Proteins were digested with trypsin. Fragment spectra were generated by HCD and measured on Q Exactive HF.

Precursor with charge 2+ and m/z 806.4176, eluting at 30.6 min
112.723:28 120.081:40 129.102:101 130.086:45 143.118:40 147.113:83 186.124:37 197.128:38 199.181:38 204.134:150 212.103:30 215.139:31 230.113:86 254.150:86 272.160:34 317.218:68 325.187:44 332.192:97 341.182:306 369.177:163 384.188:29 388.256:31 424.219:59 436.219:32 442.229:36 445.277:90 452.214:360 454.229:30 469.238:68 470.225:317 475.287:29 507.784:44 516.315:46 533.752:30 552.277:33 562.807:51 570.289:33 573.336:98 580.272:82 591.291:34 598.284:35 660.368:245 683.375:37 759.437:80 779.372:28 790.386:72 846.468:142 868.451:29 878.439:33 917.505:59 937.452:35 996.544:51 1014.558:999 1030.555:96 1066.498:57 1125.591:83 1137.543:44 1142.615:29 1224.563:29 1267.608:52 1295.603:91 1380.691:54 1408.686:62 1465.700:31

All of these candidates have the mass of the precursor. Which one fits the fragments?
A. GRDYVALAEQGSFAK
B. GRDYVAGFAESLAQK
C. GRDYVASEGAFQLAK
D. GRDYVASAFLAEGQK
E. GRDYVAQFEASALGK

Pick E, GRDYVAQFEASALGK.

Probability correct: 90%
Peak labels: 147.11 [y1], 204.13 [y2], 317.22 [y3], 388.26 [y4], 475.29 [y5], 591.29 [b5], 790.39 [b7], 937.45 [b8], 1066.50 [b9], 533.75 [b9(2+)], 1137.54 [b10], 1224.56 [b11], 1295.60 [b12], 1408.69 [b13], 1465.70 [b14], 129.10 [y1-18], 130.09 [y1-17], 186.12 [y2-18], 1380.69 [y13-18], 1267.61 [a12], 120.08 [F immonium]